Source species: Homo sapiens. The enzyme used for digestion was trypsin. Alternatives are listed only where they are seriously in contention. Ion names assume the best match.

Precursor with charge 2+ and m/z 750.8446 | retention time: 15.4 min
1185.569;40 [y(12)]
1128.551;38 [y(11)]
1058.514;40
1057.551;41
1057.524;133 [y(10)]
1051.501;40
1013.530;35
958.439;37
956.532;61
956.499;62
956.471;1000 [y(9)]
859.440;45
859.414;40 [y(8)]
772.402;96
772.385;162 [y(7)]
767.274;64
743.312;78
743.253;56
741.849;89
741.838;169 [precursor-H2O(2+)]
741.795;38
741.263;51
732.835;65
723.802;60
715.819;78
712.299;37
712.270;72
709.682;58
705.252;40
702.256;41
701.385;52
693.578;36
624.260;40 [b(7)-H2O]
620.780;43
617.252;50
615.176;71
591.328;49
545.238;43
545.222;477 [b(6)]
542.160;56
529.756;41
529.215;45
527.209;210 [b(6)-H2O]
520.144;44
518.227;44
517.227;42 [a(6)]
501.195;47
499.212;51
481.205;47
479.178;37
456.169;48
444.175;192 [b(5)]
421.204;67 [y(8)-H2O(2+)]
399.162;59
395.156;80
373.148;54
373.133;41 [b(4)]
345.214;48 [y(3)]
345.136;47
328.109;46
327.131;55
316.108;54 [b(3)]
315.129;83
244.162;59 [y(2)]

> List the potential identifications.
AEDGATPSPSNETPK [99%]

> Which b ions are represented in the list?
b3, b4, b5 and b6.

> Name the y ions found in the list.
y2, y3, y7, y8, y9, y10, y11 and y12.

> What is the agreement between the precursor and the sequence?
Computed m/z 750.8443, giving +0.4 ppm error.

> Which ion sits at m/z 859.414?
m/z 859.414, ion y(8), the last 8 residues (SPSNETPK), charge 1+.